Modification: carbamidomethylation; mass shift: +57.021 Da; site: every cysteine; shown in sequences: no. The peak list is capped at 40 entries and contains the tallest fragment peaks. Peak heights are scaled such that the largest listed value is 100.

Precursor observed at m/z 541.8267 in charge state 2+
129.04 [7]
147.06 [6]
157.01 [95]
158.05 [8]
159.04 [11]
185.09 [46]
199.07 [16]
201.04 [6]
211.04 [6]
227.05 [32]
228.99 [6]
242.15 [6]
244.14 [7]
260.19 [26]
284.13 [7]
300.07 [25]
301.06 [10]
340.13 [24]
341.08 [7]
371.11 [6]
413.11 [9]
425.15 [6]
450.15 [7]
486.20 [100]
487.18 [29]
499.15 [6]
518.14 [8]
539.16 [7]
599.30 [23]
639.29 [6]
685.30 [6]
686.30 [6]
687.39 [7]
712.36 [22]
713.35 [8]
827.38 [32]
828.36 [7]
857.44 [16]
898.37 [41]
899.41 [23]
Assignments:
ion	m/z
y4	486.20
a2	157.01
b2	185.09
y8	898.37
y7	827.38
y4 13C	487.18
y2	260.19
y5++	300.07
y5	599.30
y8 13C	899.41
y6	712.36
y6 13C	713.35
y1-H2O	129.04
y7 13C	828.36
y1	147.06
y2-H2O	242.15
Assignment: ALADLLPEIK
Conf.: 0.99
Alternatives: none found
Modified residues: none; Formula: C50H87N11O15; Precursor mass error: +0.5 ppm; Intensity explained: 68%; Bond coverage: 7 of 9; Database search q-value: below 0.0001; Protein: Mg-protoporphyrin IX chelatase (Tery_3622, Q10YI2); Location: 106-115; Species: Trichodesmium erythraeum; Precursor neutral mass: 1081.639 Da

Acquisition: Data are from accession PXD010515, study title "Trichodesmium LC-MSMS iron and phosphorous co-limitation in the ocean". The material is from Trichodesmium erythraeum IMS101. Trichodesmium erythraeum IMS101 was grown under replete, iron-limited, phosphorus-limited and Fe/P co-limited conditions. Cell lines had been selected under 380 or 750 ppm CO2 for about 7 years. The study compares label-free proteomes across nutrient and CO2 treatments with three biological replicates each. Recorded for this sample: strain: IMS101. The peptides result from digestion with trypsin. Measurements were performed with Orbitrap Fusion as the instrument. Low-resolution MS/MS; allow 0.5 m/z on fragment masses.